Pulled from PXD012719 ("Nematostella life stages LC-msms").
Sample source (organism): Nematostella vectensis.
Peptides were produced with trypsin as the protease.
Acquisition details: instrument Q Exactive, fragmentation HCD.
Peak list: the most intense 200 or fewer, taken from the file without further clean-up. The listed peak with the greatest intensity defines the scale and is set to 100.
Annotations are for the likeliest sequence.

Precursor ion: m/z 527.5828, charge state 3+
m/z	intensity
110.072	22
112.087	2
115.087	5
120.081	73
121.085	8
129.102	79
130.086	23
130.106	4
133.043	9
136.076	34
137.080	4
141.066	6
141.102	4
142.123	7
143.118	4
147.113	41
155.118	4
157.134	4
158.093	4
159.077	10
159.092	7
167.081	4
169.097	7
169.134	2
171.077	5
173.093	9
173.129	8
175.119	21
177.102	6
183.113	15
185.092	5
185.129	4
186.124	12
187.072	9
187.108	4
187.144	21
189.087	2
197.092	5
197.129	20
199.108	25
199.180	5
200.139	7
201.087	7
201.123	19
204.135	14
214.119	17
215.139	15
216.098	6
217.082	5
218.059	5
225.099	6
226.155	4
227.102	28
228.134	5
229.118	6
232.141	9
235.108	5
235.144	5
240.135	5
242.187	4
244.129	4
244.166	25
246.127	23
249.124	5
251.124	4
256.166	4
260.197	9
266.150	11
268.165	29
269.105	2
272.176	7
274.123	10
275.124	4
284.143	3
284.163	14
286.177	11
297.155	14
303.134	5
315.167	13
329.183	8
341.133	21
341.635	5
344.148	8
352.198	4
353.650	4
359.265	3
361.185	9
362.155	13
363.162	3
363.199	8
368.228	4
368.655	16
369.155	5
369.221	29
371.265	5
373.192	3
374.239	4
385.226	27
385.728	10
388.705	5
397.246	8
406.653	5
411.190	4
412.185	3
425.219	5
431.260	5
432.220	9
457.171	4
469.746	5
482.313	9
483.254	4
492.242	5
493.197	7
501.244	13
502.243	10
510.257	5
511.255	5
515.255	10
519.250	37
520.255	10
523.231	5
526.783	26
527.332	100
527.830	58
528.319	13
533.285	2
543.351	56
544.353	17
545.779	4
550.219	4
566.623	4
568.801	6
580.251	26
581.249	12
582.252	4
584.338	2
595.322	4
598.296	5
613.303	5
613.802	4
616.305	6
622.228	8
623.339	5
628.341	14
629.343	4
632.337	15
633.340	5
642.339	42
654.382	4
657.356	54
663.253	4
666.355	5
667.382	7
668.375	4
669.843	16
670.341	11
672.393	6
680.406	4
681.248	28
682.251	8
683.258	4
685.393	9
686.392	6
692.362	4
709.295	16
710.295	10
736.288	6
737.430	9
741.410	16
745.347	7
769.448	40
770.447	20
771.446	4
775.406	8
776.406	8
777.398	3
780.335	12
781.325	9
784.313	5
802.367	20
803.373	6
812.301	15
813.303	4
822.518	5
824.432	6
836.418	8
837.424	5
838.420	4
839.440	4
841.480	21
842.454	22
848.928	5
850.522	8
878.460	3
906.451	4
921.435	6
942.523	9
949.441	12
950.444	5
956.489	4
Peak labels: [(129.10, "y1-H2O"), (543.35, "y5"), (147.11, "y1"), (769.45, "y7"), (385.23, "y7++"), (130.09, "y1-NH3"), (110.07, "immonium H"), (341.13, "b6++"), (770.45, "y7 iso1"), (544.35, "y5 iso1"), (215.14, "y4-NH3++"), (812.30, "b7"), (362.16, "b3"), (385.73, "y7++ iso1"), (260.20, "y2"), (397.25, "PSVL internal"), (344.15, "b3-H2O"), (493.20, "b4"), (272.18, "y5++"), (225.10, "b2"), (672.39, "y6"), (406.65, "b7++"), (341.64, "b6++ iso1"), (623.34, "PEPSVL internal"), (510.26, "PEPSV internal"), (130.11, "y1-H2O iso1"), (654.38, "y6-H2O"), (457.17, "HMMG internal"), (242.19, "y2-H2O"), (813.30, "b7 iso1"), (663.25, "b6-H2O"), (411.19, "PEPS internal"), (771.45, "y7 iso2"), (359.27, "y3"), (363.16, "b3 iso1")]
Sequence: SHHMMGMPEPSVLK (0.99)
Molecular formula: C67H109N19O19S3; Precursor error: -2.8 ppm; Bond coverage: 10 of 13; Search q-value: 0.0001; Precursor neutral mass: 1579.727 Da